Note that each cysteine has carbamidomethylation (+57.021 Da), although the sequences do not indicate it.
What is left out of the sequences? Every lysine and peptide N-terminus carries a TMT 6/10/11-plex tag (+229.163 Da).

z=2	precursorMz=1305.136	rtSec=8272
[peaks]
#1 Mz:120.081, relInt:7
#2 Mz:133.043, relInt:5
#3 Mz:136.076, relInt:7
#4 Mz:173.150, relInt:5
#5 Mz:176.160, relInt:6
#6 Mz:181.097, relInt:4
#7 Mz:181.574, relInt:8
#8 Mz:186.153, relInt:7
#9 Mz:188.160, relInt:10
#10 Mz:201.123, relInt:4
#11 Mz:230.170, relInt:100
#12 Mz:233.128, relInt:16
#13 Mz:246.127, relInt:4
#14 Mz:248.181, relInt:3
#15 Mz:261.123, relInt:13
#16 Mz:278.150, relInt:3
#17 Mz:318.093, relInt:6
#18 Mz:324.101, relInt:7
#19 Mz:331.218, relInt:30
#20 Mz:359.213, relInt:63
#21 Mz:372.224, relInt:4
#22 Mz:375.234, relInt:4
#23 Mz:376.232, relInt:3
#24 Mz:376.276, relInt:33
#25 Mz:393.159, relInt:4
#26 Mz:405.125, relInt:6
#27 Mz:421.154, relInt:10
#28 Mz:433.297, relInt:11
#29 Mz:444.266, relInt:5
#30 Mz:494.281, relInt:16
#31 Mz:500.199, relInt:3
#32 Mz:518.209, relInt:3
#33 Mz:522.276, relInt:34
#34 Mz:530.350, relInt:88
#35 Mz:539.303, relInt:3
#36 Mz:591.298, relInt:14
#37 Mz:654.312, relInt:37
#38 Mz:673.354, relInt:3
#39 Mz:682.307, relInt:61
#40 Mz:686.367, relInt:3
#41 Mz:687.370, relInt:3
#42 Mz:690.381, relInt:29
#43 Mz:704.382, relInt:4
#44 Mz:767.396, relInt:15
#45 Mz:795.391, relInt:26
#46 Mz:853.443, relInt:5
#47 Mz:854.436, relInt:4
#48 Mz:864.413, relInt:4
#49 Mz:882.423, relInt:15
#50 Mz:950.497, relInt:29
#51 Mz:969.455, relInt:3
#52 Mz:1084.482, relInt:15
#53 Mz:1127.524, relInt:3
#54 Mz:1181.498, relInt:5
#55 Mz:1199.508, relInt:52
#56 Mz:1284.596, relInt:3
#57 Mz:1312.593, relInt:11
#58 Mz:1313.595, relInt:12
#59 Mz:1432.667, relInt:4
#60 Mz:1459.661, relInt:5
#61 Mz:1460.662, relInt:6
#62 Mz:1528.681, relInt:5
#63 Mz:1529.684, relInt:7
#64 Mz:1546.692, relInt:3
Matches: {"EYCISSDDLFSLPYCPGK": "99%"}
Modifications: only the fixed ones
Elemental formula: C111[13C]8H179N23[15N]2O36S2
Cleavages seen: 17 of 17
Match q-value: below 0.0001
Species: Mus musculus
Measured neutral mass: 2608.257 Da
Order not fixed by the main ion series: none
Labelled peaks:
ion	m/z
imm. F	120.081
imm. C(cam)	133.043
imm. Y	136.076
int(IS)	201.123
intact tag	230.170
int(PY-CO)	233.128
int(PY)	261.123
int(SDD)	318.093
int(YC)	324.101
a1	331.218
b1	359.213
y1	376.276
int(SSDD)	405.125
int(PYC)	421.154
y2	433.297
a2	494.281
int(PYCP)	518.209
b2	522.276
y3	530.350
a3	654.312
y4-NH3	673.354
b3	682.307
y4	690.381
a4	767.396
b4	795.391
y5	853.443
b5	882.423
y6	950.497
b6	969.455
b7	1084.482
b8-H2O	1181.498
b8	1199.508
a9	1284.596
b9	1312.593
b9 isotope	1313.595
b10	1459.661
b10 isotope	1460.662
b11-H2O	1528.681
b11-H2O isotope	1529.684
b11	1546.692

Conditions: The sample derives from Mus musculus. Recorded for this sample: strain: C57BL/6J background; material: hippocampus; time: postnatal day 20; extract: total proteome (phospho-enrichment flow-through), high-pH reversed-phase fraction; tmt mix: 5 control and 5 Ndr1/2 double knockout hippocampi; fraction: high-pH fraction 4. The proteins were cleaved with trypsin. Instrument: Orbitrap Eclipse, HCD.